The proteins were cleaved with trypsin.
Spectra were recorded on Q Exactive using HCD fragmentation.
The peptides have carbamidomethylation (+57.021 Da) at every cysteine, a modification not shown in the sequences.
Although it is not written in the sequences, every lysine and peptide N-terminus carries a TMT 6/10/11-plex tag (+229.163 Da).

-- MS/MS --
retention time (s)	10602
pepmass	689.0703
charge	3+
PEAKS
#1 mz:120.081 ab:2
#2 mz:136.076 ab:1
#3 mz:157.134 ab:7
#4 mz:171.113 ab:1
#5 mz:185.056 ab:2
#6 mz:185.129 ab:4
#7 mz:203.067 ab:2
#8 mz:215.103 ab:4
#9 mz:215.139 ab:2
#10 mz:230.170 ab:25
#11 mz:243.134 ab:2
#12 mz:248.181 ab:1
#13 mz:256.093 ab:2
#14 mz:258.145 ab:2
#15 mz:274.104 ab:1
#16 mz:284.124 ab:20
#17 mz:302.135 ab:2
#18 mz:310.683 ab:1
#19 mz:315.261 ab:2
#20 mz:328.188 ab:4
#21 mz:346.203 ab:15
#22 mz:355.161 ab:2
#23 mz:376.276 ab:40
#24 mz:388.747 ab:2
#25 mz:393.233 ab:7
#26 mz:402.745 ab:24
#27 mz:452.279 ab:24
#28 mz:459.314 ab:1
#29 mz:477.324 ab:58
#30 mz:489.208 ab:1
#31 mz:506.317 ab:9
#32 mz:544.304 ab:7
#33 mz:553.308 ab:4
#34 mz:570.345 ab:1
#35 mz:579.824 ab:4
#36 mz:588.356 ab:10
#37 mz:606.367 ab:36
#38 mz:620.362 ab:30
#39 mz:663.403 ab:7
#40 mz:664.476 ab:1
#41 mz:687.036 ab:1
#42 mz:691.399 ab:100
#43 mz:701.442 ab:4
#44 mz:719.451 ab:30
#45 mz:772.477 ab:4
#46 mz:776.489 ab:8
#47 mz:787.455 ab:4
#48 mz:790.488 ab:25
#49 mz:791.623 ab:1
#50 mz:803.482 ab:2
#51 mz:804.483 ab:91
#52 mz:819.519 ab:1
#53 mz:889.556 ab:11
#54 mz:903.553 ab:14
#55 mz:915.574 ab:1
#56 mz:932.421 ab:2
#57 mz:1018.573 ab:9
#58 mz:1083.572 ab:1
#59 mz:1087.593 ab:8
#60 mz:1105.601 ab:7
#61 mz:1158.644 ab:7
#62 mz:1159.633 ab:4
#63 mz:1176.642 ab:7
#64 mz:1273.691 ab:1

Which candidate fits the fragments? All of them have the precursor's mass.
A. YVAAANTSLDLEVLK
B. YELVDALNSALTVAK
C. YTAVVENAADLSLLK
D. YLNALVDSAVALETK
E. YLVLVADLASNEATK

D

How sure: 0.99
Peak assignments:
y1+ 376.276
y2+ 477.324
y3+ 606.367
y4+ 719.451
y5+ 790.488
y6+ 889.556
b1+ 393.233
b2+ 506.317
b3+ 620.362
b4+ 691.399
b5+ 804.483
b6+ 903.553
b7+ 1018.573
b8+ 1105.601
b9+ 1176.642
y2-H2O+ 459.314
y3-H2O+ 588.356
y4-H2O+ 701.442
y5-H2O+ 772.477
b5-NH3+ 787.455
b8-H2O+ 1087.593
b9-H2O+ 1158.644
a4+ 663.403
a5+ 776.489
int. AL-CO 157.134
int. AV 171.113
int. DS-H2O 185.056
int. AL 185.129
int. DS 203.067
int. VD 215.103
int. LE-CO 215.139
int. LE 243.134
int. DSA-H2O 256.093
int. SAV 258.145
int. DSA 274.104
int. VDS-H2O 284.124
int. VDS 302.135
int. LVD 328.188
imm Y 136.076
tag ion 230.170